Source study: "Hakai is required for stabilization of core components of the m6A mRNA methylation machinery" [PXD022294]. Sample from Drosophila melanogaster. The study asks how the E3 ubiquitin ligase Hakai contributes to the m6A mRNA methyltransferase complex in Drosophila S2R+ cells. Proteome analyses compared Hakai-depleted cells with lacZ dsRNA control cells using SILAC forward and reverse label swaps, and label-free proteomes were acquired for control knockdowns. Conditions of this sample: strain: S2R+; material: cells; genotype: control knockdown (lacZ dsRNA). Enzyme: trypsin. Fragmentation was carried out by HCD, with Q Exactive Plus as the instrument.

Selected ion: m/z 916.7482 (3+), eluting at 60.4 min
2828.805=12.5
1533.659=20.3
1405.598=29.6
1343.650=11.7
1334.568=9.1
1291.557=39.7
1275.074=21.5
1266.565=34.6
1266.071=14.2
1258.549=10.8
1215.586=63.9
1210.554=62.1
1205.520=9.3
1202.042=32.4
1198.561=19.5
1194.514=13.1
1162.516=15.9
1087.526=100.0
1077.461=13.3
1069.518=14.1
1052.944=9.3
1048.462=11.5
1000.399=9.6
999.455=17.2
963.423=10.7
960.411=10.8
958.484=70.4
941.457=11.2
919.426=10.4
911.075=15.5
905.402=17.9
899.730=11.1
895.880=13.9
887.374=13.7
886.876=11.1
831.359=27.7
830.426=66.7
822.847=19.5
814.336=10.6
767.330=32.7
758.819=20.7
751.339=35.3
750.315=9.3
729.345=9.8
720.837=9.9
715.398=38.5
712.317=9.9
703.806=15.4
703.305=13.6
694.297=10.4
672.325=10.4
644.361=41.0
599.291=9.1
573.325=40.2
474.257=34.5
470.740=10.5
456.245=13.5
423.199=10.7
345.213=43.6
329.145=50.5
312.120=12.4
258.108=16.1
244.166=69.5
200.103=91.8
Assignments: {"244.166": "y2", "345.213": "y3", "474.257": "y4", "573.325": "y5", "644.361": "y6", "715.398": "y7", "830.426": "y8", "958.484": "y9", "1087.526": "y10", "1215.586": "y11", "1343.650": "y12", "672.325": "y12²⁺", "729.345": "y13²⁺", "999.455": "y18²⁺", "1210.554": "y22²⁺", "1275.074": "y23²⁺", "200.103": "b2", "329.145": "b3", "751.339": "b7", "919.426": "b9", "1048.462": "b10", "1162.516": "b11", "1291.557": "b12", "1405.598": "b13", "703.305": "b13²⁺", "1533.659": "b14", "767.330": "b14²⁺", "831.359": "b15²⁺", "895.880": "b16²⁺", "1052.944": "b19²⁺", "456.245": "y4-H2O", "941.457": "y9-NH3", "470.740": "y9-H2O²⁺", "1069.518": "y10-H2O", "1198.561": "y11-NH3", "599.291": "y11-H2O²⁺", "720.837": "y13-NH3²⁺", "1202.042": "y22-NH3²⁺", "1266.071": "y23-H2O²⁺", "1266.565": "y23-NH3²⁺", "312.120": "b3-NH3", "694.297": "b13-H2O²⁺", "758.819": "b14-NH3²⁺", "822.847": "b15-NH3²⁺", "886.876": "b16-H2O²⁺", "887.374": "b16-NH3²⁺", "911.075": "precursor-NH3³⁺", "258.108": "internal QE", "423.199": "internal PTSH", "703.806": "b13²⁺ isotope"}
Hits:
1) AQEPTSHPAENENQQEQDAAVETPK (firm)
Modifications: none
Molecular formula: C112H174N34O47
Calculated monoisotopic mass: 2747.2271 Da
Error: -1.6 ppm
Backbone bonds with an ion: 18 of 24
Protein match: Glucosidase II subunit alpha (GCS2alpha, Q7KMM4)
Protein positions: 171-195
Organism: Drosophila melanogaster